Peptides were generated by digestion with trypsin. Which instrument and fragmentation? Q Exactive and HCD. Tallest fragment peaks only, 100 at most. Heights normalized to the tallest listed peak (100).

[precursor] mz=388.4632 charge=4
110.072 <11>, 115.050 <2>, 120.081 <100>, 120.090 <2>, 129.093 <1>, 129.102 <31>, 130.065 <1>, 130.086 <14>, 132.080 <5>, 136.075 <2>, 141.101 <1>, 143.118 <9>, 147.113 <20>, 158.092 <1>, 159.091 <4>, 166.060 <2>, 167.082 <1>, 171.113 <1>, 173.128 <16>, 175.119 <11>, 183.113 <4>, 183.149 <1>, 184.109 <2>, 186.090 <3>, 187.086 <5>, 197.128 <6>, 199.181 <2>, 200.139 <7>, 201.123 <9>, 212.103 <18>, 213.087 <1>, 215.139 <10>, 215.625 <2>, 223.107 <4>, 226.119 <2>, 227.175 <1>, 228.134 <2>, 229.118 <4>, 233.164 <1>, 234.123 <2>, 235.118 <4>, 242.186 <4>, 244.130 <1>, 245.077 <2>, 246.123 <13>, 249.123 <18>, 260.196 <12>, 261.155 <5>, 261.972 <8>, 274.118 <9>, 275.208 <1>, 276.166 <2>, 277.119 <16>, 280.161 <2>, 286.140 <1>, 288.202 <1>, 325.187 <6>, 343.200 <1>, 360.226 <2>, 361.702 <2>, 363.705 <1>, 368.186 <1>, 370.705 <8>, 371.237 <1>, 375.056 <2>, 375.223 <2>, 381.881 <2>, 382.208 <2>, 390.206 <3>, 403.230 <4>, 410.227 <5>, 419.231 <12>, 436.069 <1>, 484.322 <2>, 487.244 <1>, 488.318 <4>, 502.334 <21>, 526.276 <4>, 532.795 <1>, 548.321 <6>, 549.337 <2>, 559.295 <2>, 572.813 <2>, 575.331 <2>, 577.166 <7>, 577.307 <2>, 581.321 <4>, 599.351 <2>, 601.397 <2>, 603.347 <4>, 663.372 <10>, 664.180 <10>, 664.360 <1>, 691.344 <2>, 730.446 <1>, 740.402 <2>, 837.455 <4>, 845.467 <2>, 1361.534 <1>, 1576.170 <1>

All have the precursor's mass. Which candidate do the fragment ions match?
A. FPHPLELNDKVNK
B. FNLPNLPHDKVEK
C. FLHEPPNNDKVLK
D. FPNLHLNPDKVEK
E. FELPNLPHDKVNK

Answer: E

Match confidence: 0.99
Peak labels: imm H 110.072, imm F 120.081, y1-H2O 129.102, y1-NH3 130.086, y1 147.113, internal-PN-CO 184.109, internal-NL-CO 200.139, internal-PN 212.103, internal-NL 228.134, internal-PH 235.118, y2-NH3 244.130, a2 249.123, y2 261.155, b2 277.119, internal-LPN 325.187, y3-NH3 343.200, y3 360.226, y6-H2O^2+ 361.702, y6^2+ 370.705, b3 390.206, y7-H2O^2+ 410.227, y7^2+ 419.231, y4 488.318, y9^2+ 532.795, internal-PNLPH 559.295, y10-NH3^2+ 572.813, internal-PHDKV 577.307, y10^2+ 581.321, y5 603.347, y6 740.402, y7 837.455